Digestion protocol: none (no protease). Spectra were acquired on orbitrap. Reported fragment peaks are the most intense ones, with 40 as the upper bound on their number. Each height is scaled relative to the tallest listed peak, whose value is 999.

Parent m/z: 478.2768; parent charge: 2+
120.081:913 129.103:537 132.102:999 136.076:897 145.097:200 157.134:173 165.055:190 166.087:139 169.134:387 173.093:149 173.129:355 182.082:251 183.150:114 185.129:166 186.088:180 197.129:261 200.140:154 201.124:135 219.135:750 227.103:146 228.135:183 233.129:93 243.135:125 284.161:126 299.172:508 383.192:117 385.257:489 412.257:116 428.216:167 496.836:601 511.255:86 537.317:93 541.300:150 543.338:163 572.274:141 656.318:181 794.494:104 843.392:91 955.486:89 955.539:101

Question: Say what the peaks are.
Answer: {"132.102": "y1", "157.134": "a2", "185.129": "b2", "201.124": "y2-18", "219.135": "y2", "284.161": "int(PVS)", "299.172": "b3", "412.257": "b4", "428.216": "int(ANLE)", "541.300": "b5"}

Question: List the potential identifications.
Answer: IANLEPVSL
Reliability: secure, 99%

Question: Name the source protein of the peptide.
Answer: Exosome complex component RRP4 (EXOSC2, Q13868), residues 220 to 228.

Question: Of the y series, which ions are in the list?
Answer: y1 and y2.

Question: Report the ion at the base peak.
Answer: The ion observed at m/z 132.102 is y1. It represents the last residue (L), charge 1+.

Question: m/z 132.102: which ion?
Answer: mz=132.102; ion=y1; description=the last residue (L), charge 1+